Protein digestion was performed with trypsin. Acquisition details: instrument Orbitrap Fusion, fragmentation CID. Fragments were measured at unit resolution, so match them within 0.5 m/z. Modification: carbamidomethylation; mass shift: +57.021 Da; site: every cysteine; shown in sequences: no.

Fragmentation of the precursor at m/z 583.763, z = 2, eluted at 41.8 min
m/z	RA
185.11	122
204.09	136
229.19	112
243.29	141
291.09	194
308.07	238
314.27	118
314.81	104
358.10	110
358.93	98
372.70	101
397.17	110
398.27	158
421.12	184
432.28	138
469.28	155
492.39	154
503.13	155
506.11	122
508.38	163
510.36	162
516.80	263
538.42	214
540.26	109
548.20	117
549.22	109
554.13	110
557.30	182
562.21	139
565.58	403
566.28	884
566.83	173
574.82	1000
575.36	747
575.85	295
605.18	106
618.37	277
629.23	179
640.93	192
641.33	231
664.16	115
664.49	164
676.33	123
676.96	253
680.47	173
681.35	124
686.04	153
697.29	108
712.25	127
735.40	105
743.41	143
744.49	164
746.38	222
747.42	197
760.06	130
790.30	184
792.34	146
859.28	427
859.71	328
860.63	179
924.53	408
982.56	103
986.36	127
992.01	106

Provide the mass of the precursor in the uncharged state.
The expression (m/z − 1.00728) × 2 evaluates to 1165.511 Da.

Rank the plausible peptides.
FCLQDANNGK
P(correct): 99%

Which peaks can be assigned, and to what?
204.09 (y(2)); 432.28 (y(4)); 503.13 (y(5)); 618.37 (y(6)); 746.38 (y(7)); 859.28 (y(8)); 510.36 (y(9)²⁺); 308.07 (b(2)); 421.12 (b(3)); 664.16 (b(5)); 735.40 (b(6)); 574.82 (precursor-H2O²⁺)

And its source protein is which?
cGMP-dependent protein kinase (AB1Y20_006698, A0AB34J133), residues 175 to 184.

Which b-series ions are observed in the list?
b2, b3, b5 and b6.